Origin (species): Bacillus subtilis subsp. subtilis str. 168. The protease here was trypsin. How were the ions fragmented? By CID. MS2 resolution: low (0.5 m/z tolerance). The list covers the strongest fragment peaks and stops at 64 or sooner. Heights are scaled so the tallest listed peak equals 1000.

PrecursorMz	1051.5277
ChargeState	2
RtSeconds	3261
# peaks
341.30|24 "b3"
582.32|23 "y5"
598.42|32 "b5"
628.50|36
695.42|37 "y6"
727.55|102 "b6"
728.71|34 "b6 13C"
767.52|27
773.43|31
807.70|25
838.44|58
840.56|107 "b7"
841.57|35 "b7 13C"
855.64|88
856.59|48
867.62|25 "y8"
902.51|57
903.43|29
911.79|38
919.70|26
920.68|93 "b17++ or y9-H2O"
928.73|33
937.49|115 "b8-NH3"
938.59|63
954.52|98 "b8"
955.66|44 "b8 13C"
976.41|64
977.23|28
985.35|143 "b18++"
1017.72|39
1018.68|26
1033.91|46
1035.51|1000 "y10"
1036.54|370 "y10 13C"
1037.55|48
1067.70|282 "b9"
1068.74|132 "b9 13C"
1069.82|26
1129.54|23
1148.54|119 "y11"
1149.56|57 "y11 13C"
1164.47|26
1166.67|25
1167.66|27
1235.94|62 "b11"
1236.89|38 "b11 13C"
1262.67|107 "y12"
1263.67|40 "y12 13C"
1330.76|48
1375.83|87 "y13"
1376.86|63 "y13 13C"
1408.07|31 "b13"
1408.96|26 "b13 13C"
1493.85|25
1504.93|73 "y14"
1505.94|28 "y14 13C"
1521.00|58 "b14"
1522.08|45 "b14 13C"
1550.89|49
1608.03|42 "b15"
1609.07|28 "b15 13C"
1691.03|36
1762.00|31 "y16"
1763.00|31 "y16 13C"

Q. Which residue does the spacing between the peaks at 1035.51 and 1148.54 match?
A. The gap equals 113.03 and corresponds to leucine or isoleucine (L/I), which has a residue mass of 113.08.

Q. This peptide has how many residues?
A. Residue count: 19.

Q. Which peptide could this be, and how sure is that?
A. VLKAWELNLPAGDLSTMED
Confidence: high

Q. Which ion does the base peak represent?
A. m/z 1035.51: y10, the last 10 residues (PAGDLSTMED), charge 1+.

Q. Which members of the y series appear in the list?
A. y5, y6, y8, y10, y11, y12, y13, y14 and y16.

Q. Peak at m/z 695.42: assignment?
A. Peak at m/z 695.42, assigned y6: the last 6 residues (LSTMED), charge 1+.

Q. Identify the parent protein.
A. Acetyl-coenzyme A synthetase (acsA, P39062), residues 554 to 572.